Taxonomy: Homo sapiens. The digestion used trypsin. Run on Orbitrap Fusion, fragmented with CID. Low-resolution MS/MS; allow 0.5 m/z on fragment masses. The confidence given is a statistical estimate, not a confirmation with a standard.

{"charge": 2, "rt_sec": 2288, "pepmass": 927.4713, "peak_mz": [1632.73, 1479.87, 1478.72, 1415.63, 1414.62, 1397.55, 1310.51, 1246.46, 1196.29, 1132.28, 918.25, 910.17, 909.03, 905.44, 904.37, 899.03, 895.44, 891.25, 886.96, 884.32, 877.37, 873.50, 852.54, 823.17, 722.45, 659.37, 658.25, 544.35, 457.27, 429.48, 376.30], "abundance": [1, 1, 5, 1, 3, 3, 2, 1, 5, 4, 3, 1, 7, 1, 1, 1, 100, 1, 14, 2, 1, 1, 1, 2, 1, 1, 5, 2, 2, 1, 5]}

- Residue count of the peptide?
  A total of 13 residues.

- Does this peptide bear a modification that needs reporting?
  Yes, as follows: a TMT 6/10/11-plex tag on the N-terminus, oxidation on M7 and a TMT 6/10/11-plex tag on K13.

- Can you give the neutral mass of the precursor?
  That works out to 1852.928 Da: (m/z − 1.00728) × 2.

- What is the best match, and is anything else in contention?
  (tmt)-NLSNPEM(ox)TSGSDK(tmt)
Estimated confidence: 0.99

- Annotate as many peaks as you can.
  658.25,b4+
1196.29,y9+
1478.72,b12+
376.30,y1+
1132.28,b8+
918.25,precursor-H2O++
1397.55,y11+
884.32,b6+
1479.87,b12+ isotope
659.37,b4+ isotope

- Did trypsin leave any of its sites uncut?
  Missed sites: 0.

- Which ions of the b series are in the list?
  b4, b6, b8 and b12.